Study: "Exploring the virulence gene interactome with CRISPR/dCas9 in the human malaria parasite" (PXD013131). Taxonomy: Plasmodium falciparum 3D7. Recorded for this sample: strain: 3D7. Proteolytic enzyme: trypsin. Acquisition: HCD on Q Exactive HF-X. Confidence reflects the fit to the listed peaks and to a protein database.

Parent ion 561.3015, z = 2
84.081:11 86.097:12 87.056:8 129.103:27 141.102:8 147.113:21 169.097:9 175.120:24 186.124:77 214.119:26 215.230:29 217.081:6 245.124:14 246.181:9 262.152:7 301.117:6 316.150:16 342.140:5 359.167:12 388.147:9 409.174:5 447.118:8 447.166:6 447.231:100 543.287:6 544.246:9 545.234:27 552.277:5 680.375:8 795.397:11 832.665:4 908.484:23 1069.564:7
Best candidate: NVLDKNQYK (firm)
Modified residues: none
Explained intensity: 41%
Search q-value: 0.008
Taxon: Plasmodium falciparum
Measured neutral mass: 1120.588 Da
Stretches of unproven order: N1-V2, N6-Y8
Ions assigned: {"84.081": "imm(K-NH3)", "86.097": "imm(L/I)", "87.056": "a1", "129.103": "y1-H2O", "147.113": "y1", "186.124": "a2", "214.119": "b2", "552.277": "y4", "680.375": "y5", "795.397": "y6", "908.484": "y7"}